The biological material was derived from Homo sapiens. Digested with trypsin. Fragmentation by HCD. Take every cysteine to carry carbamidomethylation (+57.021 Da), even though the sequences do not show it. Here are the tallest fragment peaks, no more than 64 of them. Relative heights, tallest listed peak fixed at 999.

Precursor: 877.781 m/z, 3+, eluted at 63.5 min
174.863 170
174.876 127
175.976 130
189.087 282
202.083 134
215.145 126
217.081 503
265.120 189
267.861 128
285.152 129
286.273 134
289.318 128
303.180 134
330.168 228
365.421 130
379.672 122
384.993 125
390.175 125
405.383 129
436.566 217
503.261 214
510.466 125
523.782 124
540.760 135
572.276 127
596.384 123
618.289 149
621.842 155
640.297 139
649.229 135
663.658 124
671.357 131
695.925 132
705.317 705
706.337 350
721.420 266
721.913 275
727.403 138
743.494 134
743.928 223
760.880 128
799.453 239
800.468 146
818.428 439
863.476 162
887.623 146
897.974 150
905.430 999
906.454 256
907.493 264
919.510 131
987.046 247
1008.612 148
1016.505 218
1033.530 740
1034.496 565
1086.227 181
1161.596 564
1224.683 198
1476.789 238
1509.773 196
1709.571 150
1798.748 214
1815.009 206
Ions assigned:
y2 +QR	303.180
y4 +AE	503.261
y5 +D	618.289
y6 +S	705.317
y8 +SI	905.430
y9 +Q[Deamidated]	1034.496
b2 +SE	217.081
b3 +I	330.168
b11^2	621.842
b6-H2O	640.297
b11-H2O	1224.683
a2	189.087
Best candidate: SEIDNVKKQISNLQQ[Deamidated]SISDAEQR (0.70); or SEIDNVKKQISNLQQSISDAEQR as its M+1 isotope (0.15)
From protein: Keratin, type II cytoskeletal 1 (KRT1, P04264)
Residues: 410-432
Species: Homo sapiens
Neutral mass: 2630.321 Da